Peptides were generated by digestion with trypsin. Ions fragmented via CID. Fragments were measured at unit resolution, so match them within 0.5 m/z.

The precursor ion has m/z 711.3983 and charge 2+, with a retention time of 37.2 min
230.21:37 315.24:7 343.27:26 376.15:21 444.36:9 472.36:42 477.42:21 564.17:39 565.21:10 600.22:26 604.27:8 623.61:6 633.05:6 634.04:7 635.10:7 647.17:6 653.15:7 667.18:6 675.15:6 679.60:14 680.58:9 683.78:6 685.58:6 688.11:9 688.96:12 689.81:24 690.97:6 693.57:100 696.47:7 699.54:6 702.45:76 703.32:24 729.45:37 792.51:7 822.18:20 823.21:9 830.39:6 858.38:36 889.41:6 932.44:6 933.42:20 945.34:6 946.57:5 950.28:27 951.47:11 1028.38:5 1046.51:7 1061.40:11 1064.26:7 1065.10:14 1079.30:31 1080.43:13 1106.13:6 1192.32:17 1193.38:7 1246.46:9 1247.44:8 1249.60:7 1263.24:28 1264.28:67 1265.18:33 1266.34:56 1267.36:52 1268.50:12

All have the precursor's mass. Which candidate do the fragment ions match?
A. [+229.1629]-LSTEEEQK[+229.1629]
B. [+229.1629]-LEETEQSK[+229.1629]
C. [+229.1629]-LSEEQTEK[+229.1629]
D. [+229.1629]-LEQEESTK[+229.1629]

D fits best. The number of matched b and y ions is 5 for A, 7 for B, 5 for C and 14 for D.

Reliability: 99%
Peak identities: 376.15 -> y1; 477.42 -> y2; 564.17 -> y3; 693.57 -> y4; 822.18 -> y5; 950.28 -> y6; 1079.30 -> y7; 343.27 -> b1; 472.36 -> b2; 600.22 -> b3; 729.45 -> b4; 858.38 -> b5; 945.34 -> b6; 1046.51 -> b7; 932.44 -> y6-H2O; 933.42 -> y6-NH3; 1061.40 -> y7-H2O; 1028.38 -> b7-H2O; 315.24 -> a1; 444.36 -> a2; 830.39 -> a5; 702.45 -> parent-H2O^2; 565.21 -> y3 M+1; 823.21 -> y5 M+1; 951.47 -> y6 M+1; 1080.43 -> y7 M+1